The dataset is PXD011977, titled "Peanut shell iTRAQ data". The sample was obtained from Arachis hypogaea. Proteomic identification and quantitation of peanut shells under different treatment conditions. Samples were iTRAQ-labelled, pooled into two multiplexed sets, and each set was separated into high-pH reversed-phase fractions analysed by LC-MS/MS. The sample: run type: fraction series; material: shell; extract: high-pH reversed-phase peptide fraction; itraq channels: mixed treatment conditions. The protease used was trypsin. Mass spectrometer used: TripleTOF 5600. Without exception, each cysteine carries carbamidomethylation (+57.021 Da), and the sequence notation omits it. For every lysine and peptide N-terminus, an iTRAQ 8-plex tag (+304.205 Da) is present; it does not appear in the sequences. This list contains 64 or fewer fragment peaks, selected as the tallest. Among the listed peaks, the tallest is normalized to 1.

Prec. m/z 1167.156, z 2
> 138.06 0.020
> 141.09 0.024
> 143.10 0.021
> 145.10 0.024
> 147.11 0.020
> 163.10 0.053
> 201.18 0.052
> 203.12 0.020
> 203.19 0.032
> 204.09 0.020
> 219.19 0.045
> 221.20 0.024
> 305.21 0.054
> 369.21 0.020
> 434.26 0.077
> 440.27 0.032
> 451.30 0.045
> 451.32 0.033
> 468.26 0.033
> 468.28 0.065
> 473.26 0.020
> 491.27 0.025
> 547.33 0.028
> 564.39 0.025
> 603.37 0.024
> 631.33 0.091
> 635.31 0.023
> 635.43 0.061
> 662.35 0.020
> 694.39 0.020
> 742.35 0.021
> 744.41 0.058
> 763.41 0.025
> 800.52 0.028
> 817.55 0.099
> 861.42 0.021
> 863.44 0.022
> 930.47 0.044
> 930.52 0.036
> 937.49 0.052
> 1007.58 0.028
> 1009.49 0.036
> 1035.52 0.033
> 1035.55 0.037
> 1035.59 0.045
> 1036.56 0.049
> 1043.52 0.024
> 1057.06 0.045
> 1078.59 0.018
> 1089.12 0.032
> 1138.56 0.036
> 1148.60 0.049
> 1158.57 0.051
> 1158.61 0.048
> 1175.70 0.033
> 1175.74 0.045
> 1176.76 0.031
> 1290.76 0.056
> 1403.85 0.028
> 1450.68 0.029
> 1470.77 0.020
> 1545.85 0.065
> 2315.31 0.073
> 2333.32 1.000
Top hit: YYIGEIDASTVPLKR
How sure: very strong
Other candidates: none
Chemical formula: C93[13C]14H173N25[15N]2O30 | Monoisotopic mass: 2332.3252 Da | Explained intensity: 46% | Bond coverage: 7 of 14 | Protein: Cytochrome b5 heme-binding domain-containing protein (Ahy_A08g037941, A0A445BS87) | Position in protein: 75-89 | Order not fixed by the main ion series: G4-E5, A8-V11, P12-R15
Marked peaks:
| m/z | ion |
|---|---|
| 817.55 | y4 |
| 1175.74 | y8 |
| 1290.76 | y9 |
| 1403.85 | y10 |
| 468.28 | b1 |
| 631.33 | b2 |
| 744.41 | b3 |
| 930.47 | b5 |
| 1158.61 | b7 |
| 800.52 | y4-NH3 |
| 2333.32 | precursor |